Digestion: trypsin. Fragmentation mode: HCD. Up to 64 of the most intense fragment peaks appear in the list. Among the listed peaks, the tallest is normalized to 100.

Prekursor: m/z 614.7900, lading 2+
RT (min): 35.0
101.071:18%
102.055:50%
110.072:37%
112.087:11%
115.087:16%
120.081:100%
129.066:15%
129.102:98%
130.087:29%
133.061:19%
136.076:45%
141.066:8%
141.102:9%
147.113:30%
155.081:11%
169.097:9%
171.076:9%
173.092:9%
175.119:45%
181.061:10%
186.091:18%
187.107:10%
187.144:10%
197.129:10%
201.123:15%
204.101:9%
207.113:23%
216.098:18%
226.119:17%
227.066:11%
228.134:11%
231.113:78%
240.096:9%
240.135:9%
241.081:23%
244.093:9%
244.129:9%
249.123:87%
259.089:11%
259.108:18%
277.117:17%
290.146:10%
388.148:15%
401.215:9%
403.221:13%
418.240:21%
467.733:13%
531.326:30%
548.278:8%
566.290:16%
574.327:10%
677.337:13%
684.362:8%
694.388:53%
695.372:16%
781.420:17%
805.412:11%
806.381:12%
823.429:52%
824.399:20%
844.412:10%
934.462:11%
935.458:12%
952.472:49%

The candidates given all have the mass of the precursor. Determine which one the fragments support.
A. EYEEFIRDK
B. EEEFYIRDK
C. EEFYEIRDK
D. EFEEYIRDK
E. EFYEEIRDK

D
The counts of b and y ions that match are 3 for A, 5 for B, 5 for C, 7 for D and 5 for E.

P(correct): 90%
Peak labels: 102.06 a1; 112.09 R-NH3 immonium; 120.08 F immonium; 129.10 y1-H2O; 130.09 y1-NH3; 136.08 Y immonium; 147.11 y1; 244.13 y2-H2O; 249.12 a2; 259.11 b2-H2O; 277.12 b2; 388.15 b3-H2O; 401.22 y3-NH3; 418.24 y3; 467.73 y7-H2O++; 531.33 y4; 694.39 y5; 805.41 y6-H2O; 823.43 y6; 934.46 y7-H2O; 935.46 y7-H2O isotope; 952.47 y7